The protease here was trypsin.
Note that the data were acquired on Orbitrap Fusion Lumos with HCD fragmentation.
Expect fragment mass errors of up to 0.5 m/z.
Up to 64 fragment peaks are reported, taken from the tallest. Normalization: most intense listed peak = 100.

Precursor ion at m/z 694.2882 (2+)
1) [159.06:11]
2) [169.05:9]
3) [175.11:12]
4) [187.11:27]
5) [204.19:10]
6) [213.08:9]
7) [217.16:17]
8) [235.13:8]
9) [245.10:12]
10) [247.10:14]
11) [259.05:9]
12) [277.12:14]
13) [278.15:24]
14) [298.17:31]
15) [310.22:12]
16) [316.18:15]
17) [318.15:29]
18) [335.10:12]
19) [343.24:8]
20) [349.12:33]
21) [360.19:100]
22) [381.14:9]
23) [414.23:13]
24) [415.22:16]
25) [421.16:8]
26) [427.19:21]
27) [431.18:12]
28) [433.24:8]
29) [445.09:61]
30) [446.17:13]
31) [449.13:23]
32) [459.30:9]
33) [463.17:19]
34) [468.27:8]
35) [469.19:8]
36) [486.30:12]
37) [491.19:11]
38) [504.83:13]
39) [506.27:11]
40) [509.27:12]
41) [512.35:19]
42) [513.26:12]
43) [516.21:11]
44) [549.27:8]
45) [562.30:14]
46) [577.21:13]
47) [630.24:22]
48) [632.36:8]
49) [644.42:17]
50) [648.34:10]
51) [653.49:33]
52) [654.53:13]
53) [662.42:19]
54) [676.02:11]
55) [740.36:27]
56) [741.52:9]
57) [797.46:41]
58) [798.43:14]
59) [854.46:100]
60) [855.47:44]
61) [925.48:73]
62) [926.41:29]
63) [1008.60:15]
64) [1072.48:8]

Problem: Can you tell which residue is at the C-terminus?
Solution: Residue: lysine (K).

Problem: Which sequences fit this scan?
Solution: EGEM[Oxidation]AGGPMYAMK [99%]

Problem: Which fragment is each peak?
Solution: 159.06 a2; 169.05 b2-H2O; 187.11 b2; 278.15 y2; 298.17 b3-H2O; 316.18 b3; 349.12 y3; 445.09 b4-H2O; 446.17 b4-H2O 13C; 463.17 b4; 506.27 a5; 512.35 y4; 516.21 b5-H2O; 630.24 b7-H2O; 648.34 b7; 740.36 y6; 741.52 y6 13C; 797.46 y7; 798.43 y7 13C; 854.46 y8; 855.47 y8 13C; 925.48 y9; 926.41 y9 13C; 1072.48 y10

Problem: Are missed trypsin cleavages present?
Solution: Count: 0.

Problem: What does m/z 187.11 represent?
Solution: m/z 187.11 corresponds to b2, i.e. the first 2 residues (EG), charge 1+.

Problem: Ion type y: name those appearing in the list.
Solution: y2, y3, y4, y6, y7, y8, y9 and y10.